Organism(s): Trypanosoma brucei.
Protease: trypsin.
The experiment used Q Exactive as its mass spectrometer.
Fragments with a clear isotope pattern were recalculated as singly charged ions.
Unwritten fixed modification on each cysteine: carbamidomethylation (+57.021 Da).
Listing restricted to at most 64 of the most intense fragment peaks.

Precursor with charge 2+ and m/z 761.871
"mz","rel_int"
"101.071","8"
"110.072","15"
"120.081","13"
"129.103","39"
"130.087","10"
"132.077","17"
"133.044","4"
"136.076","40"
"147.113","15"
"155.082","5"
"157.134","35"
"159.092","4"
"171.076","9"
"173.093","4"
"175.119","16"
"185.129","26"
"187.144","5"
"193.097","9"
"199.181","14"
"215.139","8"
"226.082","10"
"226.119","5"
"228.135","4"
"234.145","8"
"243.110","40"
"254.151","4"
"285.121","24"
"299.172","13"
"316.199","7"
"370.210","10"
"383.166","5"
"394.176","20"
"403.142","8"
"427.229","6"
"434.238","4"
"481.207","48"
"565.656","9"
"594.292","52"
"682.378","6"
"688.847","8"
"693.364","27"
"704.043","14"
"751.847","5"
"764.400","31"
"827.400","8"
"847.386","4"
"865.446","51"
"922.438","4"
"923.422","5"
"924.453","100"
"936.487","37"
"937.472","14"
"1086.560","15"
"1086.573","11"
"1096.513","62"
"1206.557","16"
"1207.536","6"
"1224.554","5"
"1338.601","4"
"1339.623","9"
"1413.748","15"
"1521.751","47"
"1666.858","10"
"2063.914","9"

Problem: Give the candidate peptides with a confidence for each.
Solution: AINQCATAVLSCSK
Reliability: 99%

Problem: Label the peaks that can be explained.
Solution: 101.071: imm Q; 129.103: y1-H2O; 130.087: y1-NH3; 133.044: imm C(cam); 147.113: y1; 155.082: internal AT-H2O; 157.134: a2; 173.093: internal AT; 185.129: b2; 228.135: internal IN; 234.145: y2; 243.110: internal NQ; 299.172: b3; 394.176: y3; 403.142: internal NQC; 427.229: b4; 481.207: y4; 594.292: y5; 693.364: y6; 764.400: y7; 865.446: y8; 936.487: y9; 1096.513: y10; 1206.557: y11-H2O; 1207.536: y11-NH3

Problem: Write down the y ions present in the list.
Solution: y1, y2, y3, y4, y5, y6, y7, y8, y9 and y10.

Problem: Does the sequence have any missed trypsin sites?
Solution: No missed cleavages.